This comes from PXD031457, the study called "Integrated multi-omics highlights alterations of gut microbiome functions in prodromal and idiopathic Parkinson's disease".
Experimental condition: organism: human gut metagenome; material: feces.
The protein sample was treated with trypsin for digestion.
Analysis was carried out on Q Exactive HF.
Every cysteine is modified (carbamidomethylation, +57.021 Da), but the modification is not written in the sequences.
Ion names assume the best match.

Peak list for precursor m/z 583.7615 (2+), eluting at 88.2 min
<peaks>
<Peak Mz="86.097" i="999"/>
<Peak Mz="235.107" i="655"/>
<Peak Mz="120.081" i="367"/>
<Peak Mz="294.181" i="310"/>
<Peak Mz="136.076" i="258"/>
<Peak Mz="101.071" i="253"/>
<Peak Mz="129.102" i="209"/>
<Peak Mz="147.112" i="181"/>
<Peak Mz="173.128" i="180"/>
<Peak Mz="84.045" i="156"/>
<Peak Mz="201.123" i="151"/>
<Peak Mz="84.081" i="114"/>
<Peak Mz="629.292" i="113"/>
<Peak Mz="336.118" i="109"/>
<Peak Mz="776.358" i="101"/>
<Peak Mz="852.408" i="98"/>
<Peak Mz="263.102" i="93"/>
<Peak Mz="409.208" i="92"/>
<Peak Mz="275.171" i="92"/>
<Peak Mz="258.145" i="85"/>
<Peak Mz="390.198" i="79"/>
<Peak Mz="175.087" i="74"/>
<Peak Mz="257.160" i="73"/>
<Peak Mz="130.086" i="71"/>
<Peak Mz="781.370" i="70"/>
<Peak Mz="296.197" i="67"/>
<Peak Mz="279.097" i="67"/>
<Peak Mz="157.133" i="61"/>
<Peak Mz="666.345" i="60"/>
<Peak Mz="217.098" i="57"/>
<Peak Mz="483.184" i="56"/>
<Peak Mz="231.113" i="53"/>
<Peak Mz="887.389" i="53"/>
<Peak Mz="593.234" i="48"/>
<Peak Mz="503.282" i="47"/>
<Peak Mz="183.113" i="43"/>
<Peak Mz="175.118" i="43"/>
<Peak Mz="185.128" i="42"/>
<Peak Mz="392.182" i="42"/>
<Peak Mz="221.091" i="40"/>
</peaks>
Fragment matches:
147.112	y1 +K
294.181	y2 +F
409.208	y3 +D
629.292	y5 +GY
776.358	y6 +F
263.102	b2 +DF
129.102	y1-H2O
130.086	y1-NH3
392.182	y3-NH3
887.389	y7-NH3
235.107	a2
221.091	GY internal
279.097	YD internal
336.118	GYD internal
483.184	FGYD internal
84.045	imm(Q-NH3)
84.081	imm(K-NH3)
101.071	imm(Q)
120.081	imm(F)
136.076	imm(Y)
Call: DFQFGYDFK, probability 0.99
Mods: none | Molecular formula: C57H71N11O16 | Mass error: +0.4 ppm | Intensity explained: 58% | Cleavages seen: 6 of 8 | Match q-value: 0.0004 | Measured neutral mass: 1165.508 Da